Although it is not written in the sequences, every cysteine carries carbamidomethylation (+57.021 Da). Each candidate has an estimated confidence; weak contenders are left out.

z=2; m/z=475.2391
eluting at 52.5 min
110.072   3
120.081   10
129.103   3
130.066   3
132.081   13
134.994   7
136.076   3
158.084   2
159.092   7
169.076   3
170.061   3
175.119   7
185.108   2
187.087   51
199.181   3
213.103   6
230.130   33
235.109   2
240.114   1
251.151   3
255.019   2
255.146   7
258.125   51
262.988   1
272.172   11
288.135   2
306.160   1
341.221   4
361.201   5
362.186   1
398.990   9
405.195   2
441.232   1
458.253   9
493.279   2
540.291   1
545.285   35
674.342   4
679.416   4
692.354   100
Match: AWFSWPR
Chance of being right: 0.99
Close rivals: n/a
Mass error: +3.2 ppm; Bonds covered: 5 of 6; Protein's organism: Homo sapiens; Neutral mass: 948.464 Da
Ions assigned:
immonium F: 120.081
immonium W: 159.092
y1+: 175.119
a2+: 230.130
int FS: 235.109
b2-H2O+: 240.114
y2-NH3+: 255.146
b2+: 258.125
y2+: 272.172
b3+: 405.195
y3+: 458.253
y4+: 545.285
y5-H2O+: 674.342
y5+: 692.354

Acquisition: Sample species: Homo sapiens. Digestion protease: trypsin. The spectra were recorded with HCD fragmentation.